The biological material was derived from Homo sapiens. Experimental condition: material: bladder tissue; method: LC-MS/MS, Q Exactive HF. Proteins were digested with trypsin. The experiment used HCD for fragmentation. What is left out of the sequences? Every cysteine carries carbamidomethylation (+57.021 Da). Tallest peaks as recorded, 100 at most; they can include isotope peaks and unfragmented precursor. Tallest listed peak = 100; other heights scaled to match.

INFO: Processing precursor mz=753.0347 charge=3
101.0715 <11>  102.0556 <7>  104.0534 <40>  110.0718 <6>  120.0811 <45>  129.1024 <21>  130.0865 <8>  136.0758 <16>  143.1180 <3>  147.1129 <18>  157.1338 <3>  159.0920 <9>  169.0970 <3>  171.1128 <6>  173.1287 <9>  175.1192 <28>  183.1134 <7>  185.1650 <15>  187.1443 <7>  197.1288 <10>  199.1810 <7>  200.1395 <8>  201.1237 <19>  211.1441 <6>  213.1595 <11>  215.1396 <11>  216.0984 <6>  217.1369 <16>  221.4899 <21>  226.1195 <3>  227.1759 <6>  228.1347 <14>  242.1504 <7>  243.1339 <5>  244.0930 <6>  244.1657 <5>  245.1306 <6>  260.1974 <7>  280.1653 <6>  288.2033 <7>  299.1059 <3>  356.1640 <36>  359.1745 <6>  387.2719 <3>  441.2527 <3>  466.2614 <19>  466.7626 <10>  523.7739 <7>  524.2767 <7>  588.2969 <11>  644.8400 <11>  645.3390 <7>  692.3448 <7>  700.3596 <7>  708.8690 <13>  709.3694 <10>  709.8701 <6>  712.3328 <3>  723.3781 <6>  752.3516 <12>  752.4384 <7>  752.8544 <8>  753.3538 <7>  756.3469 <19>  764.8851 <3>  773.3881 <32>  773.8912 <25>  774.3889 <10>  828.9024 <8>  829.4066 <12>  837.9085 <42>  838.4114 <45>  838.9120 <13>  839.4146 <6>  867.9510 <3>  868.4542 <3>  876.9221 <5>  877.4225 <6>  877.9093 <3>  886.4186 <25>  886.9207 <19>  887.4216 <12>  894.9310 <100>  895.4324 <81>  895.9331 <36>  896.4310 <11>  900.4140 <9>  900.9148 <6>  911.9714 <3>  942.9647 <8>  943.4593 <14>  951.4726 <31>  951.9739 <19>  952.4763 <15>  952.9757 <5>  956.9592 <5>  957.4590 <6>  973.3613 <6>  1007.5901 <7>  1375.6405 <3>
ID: (-17.03)-QLMLNEEQLEDMRQELVR, 99%
PTMs: cyclisation to pyroglutamate on the N-terminus
Chemical formula: C94H157N27O33S2
Theoretical neutral mass: 2256.0879 Da
Mass error: -2.5 ppm
Protein: A-kinase anchor protein 9 (AKAP9, Q99996)
Precursor neutral mass: 2256.082 Da
Labelled peaks: 175.12 (y1 +R) | 387.27 (y3 +LV) | 466.26 (y7 2+) | 523.77 (y8 2+ +D) | 588.30 (y9 2+ +E) | 644.84 (y10 2+ +L) | 708.87 (y11 2+ +Q) | 773.39 (y12 2+ +E) | 837.91 (y13 2+ +E) | 894.93 (y14 2+ +N) | 951.47 (y15 2+ +L) | 356.16 (b3 +(-17.03)-QLM) | 712.33 (b6 +LNE) | 700.36 (y11-NH3 2+) | 828.90 (y13-H2O 2+) | 886.42 (y14-NH3 2+) | 942.96 (y15-NH3 2+) | 197.13 (a2) | 185.17 (internal LV-CO) | 200.14 (internal LN-CO) | 213.16 (internal LV) | 215.14 (internal LE-CO) | 216.10 (internal NE-CO) | 217.14 (internal LM-CO) | 228.13 (internal LN) | 242.15 (internal QL) | 243.13 (internal LE) | 244.09 (internal NE) | 245.13 (internal LM) | 359.17 (internal MLN) | 101.07 (imm Q) | 102.06 (imm E) | 104.05 (imm M) | 466.76 (y7 2+ 13C) | 524.28 (y8 2+ 13C) | 645.34 (y10 2+ 13C) | 709.37 (y11 2+ 13C) | 709.87 (y11 2+ 13C2) | 773.89 (y12 2+ 13C) | 774.39 (y12 2+ 13C2) | 829.41 (y13-H2O 2+ 13C) | 838.41 (y13 2+ 13C) | 838.91 (y13 2+ 13C2) | 839.41 (y13 2+ 13C3) | 886.92 (y14-NH3 2+ 13C) | 887.42 (y14-NH3 2+ 13C2) | 895.43 (y14 2+ 13C) | 895.93 (y14 2+ 13C2) | 896.43 (y14 2+ 13C3) | 943.46 (y15-NH3 2+ 13C) | 951.97 (y15 2+ 13C) | 952.48 (y15 2+ 13C2) | 952.98 (y15 2+ 13C3)